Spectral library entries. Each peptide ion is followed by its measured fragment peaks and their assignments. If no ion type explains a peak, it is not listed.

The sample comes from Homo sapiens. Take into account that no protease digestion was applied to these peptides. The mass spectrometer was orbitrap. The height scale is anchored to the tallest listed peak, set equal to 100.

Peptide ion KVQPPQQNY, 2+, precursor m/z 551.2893
84.04 15 imm. Q-NH3
84.08 67 imm. K-NH3
87.06 13 imm. N
101.07 20 imm. Q
101.11 10 a1
136.08 84 imm. Y
182.08 35 y1
195.11 41 int. PP
210.16 6 b2-H2O
226.12 14 int. QP
228.13 5 int. VQ
228.17 5 b2
243.11 4 int. QN
279.10 11 y2-NH3
296.13 9 y2
323.17 10 int. QPP
338.22 36 b3-H2O
339.20 11 b3-NH3
354.18 6 int. PQQ
356.23 69 b3
406.17 6 y3-H2O
451.23 18 int. QPPQ
453.28 6 b4
565.27 14 int. PPQQN
649.29 12 y5
678.40 18 b6
729.32 16 y6-NH3
746.35 100 y6
806.45 7 b7
Est. probability: 99%

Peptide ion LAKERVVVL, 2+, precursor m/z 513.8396
72.08 21 imm. V
84.04 4 imm. E-H2O
84.08 19 imm. K-NH3
86.10 100 imm. L/I
132.10 18 y1
157.13 26 a2
185.13 13 b2
199.14 3 int. VV
231.17 15 y2
349.22 2 b6++
457.29 4 y8++
585.40 6 y5
598.37 3 b5
697.44 6 b6
714.45 19 y6
796.51 40 b7
842.55 43 y7
867.57 12 a8
895.58 18 b8
913.58 16 y8
Est. probability: 99%

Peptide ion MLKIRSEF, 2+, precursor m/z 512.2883
84.08 16 imm. K-NH3
86.10 16 imm. L/I
104.05 47 imm. M
120.08 8 imm. F
166.09 8 y1
217.14 100 a2
242.19 5 int. LK
245.13 9 b2
381.71 3 y6-NH3++
390.22 4 y6++
446.76 2 y7++
538.26 14 y4
651.35 58 y5
762.41 3 y6-NH3
779.45 86 y6
858.48 1 b7
892.52 28 y7
1023.56 12 parent
Est. probability: 99%

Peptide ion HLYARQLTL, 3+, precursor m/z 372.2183
84.05 6 imm. Q-NH3
86.10 100 imm. L/I
110.07 54 imm. H
132.10 34 y1
136.08 27 imm. Y
215.14 3 y2-H2O
223.16 31 a2
233.15 5 y2
251.15 34 b2
391.21 4 int. YAR
396.20 4 b3-H2O
414.21 3 b3
519.27 5 int. YARQ
641.35 14 b5
769.41 41 b6
846.48 3 y7-H2O
854.50 24 a7
882.49 15 b7
965.52 4 b8-H2O
983.54 2 b8
Est. probability: 99%

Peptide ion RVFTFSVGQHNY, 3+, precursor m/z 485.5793
110.07 27 imm. H
120.08 100 b2-NH3++
136.08 20 imm. Y
159.11 18 int. SV-CO
182.08 8 y1
187.11 4 int. SV
252.11 12 int. HN
256.18 8 b2
296.12 4 y2
323.15 12 int. GQH
403.25 13 b3
416.16 4 y3-NH3
433.18 30 y3
437.19 9 int. GQHN
476.30 10 a4
504.29 50 b4
543.24 3 y4-H2O
601.24 10 y5-NH3
618.26 38 y5
623.37 19 a5
651.36 29 b5
710.40 15 a6
717.33 10 y6
720.38 43 b6-H2O
738.40 32 b6
804.36 9 y7
1454.72 18 parent
Est. probability: 99%